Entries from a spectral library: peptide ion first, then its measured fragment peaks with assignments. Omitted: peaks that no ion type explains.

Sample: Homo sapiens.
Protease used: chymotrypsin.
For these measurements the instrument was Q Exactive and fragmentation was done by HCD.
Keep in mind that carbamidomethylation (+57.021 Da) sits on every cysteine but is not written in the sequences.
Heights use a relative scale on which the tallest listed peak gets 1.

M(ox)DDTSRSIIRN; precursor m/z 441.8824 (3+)
[133.0598,0.06] (y1)
[199.0715,0.07] (b2-CH4SO)
[263.0674,0.06] (b2)
[272.1334,0.06] (y2-NH3)
[289.1589,0.06] (y2)
[314.0988,0.07] (b3-CH4SO)
[379.7336,0.05] (y6^2)
[385.2214,0.07] (y3-NH3)
[402.2454,0.42] (y3)
[414.7370,0.05] (y7-NH3^2)
[420.5491,1.00] (precursor-CH4SO^3)
[423.2503,0.27] (y7^2)
[436.2024,0.17] (precursor-NH3^3)
[465.2619,0.24] (y8-NH3^2)
[473.7746,0.62] (y8^2)
[522.7753,0.27] (y9-NH3^2)
[531.2883,0.49] (y9^2)
[579.7971,0.07] (y10-H2O^2)
[580.2896,0.21] (y10-NH3^2)
[588.8018,0.56] (y10^2)
[602.3661,0.12] (y5)
Confidence: 99%